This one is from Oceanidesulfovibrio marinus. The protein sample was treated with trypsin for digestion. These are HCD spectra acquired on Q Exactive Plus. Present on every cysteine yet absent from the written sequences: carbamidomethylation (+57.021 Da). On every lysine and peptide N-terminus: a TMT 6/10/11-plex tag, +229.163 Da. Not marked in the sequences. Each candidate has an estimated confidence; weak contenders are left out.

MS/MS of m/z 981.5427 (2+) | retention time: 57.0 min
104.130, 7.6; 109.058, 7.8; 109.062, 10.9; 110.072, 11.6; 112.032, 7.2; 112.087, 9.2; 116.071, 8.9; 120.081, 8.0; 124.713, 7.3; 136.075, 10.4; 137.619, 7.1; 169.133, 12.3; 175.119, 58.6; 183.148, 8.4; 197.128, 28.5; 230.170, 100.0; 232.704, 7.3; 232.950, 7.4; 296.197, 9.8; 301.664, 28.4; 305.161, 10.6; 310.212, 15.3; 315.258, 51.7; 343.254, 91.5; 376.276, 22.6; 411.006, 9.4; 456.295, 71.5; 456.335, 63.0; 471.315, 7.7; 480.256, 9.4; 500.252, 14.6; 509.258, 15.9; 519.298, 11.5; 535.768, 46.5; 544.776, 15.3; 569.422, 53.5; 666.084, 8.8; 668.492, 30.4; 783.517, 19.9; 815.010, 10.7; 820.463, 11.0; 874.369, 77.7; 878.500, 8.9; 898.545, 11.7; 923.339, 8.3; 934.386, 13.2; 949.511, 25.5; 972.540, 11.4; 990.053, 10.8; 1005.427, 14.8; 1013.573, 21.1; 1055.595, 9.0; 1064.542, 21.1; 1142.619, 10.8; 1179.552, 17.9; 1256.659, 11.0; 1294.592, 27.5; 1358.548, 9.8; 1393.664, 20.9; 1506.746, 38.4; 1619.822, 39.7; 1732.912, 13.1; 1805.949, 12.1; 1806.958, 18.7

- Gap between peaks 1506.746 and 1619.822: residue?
  The match is leucine or isoleucine (L/I): gap 113.076, residue mass 113.084.

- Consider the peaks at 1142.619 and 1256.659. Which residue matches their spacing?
  The gap amounts to 114.040; the matching residue is asparagine (N) at residue mass 114.043.

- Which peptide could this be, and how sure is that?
  ILLVDDDENLLASFR
Estimated probability: 99%

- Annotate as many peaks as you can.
  112.087 → Imm-R-NH3
120.081 → Imm-F
175.119 → y1
230.170 → whole tag
305.161 → y2-NH3
315.258 → a1
343.254 → b1
456.335 → b2
480.256 → y4
569.422 → b3
668.492 → b4
783.517 → b5
820.463 → y7
898.545 → b6
949.511 → y8
972.540 → parent-H2O++
1013.573 → b7
1064.542 → y9
1142.619 → b8
1256.659 → b9
1294.592 → y11
1393.664 → y12
1506.746 → y13
1619.822 → y14

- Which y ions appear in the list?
  y1, y4, y7, y8, y9, y11, y12, y13 and y14.

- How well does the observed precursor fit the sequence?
  Referenced to the computed m/z of 981.5409, the error is +1.8 ppm.